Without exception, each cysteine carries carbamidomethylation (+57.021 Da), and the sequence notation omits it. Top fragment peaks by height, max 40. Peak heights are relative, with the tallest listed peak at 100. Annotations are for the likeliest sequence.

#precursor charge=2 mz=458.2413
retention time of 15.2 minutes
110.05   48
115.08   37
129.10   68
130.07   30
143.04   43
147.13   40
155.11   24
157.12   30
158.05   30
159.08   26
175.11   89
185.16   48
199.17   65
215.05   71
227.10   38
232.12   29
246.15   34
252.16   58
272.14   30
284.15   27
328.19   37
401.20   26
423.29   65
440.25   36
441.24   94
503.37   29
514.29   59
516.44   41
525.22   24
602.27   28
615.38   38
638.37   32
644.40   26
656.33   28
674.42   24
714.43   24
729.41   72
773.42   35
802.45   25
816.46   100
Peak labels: 185.16 is y(1) | 272.14 is y(2) | 401.20 is y(3) | 514.29 is y(4) | 615.38 is y(5) | 729.41 is y(6) | 816.46 is y(7) | 644.40 is b(6) | 284.15 is b(3)-NH3 | 714.43 is b(7)-NH3
First choice: VSNTLESR[Label:13C(6)15N(4)]
ID confidence: 0.99
Formula: C30[13C]6H64N8[15N]4O15; Calculated monoisotopic mass: 914.4697 Da; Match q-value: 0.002

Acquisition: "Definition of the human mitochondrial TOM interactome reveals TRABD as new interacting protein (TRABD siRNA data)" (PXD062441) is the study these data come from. The sample was taken from Homo sapiens. Sample details: strain: HEK293 Flp-In T-REx; material: whole cell lysate; medium: SILAC DMEM high glucose with 10% dialyzed FBS; time: 72 h after siRNA transfection; silac mix: TRABD siRNA versus non-targeting siRNA. Peptides were produced with trypsin as the protease. Instrument: Orbitrap Ascend; fragmentation: HCD. Low-resolution MS/MS; allow 0.5 m/z on fragment masses.